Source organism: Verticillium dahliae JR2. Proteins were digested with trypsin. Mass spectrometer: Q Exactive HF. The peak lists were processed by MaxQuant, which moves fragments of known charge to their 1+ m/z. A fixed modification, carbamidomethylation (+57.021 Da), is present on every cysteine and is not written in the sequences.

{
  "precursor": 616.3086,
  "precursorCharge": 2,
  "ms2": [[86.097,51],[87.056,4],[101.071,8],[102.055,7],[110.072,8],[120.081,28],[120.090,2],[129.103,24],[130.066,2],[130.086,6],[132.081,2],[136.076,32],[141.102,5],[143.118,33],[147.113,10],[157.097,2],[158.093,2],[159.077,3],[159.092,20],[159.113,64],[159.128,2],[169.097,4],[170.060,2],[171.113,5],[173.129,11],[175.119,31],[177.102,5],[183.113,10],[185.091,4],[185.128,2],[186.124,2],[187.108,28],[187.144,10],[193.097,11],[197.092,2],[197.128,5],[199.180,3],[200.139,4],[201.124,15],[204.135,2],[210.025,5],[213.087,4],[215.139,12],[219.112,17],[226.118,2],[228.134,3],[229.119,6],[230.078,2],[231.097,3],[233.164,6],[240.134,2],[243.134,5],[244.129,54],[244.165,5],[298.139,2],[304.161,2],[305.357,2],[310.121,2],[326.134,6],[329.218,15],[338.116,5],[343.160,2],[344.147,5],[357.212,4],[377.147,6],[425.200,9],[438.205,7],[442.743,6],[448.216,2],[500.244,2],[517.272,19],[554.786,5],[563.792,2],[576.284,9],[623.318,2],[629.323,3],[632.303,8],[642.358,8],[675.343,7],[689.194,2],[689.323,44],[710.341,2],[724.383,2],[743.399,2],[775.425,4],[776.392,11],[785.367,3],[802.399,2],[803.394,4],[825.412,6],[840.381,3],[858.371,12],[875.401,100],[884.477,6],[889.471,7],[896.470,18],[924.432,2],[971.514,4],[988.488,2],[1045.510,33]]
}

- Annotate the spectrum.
  175.119 (y1 +R), 304.161 (y2 +E), 517.272 (y4 +NV), 632.303 (y5 +D), 689.323 (y6 +G), 875.401 (y7 +W), 438.205 (y7²⁺), 988.488 (y8 +I), 1045.510 (y9 +G), 187.108 (b2 +SV), 244.129 (b3 +G), 357.212 (b4 +I), 158.093 (y1-NH3), 500.244 (y4-NH3), 858.371 (y7-NH3), 563.792 (y10-H2O²⁺), 169.097 (b2-H2O), 226.118 (b3-H2O), 159.113 (a2), 329.218 (a4), 129.103 (int. VG-CO), 143.118 (int. GI-CO), 157.097 (int. VG), 171.113 (int. GI), 201.124 (int. VE-CO), 229.119 (int. VE), 230.078 (int. DN), 343.160 (int. NVE), 86.097 (immonium L/I), 87.056 (immonium N), 102.055 (immonium E), 159.092 (immonium W)

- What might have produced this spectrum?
  SVGIWGDNVER - secure, 99%

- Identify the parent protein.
  Ribonucleoside-diphosphate reductase (BJF96_g4919, A0AA45ALG6), residues 175 to 185 (not unique: other genes encoding it, 1).

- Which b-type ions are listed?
  b2, b3 and b4.

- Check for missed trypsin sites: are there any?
  Missed cleavages: none.

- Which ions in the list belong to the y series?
  y1, y2, y4, y5, y6, y7, y8 and y9.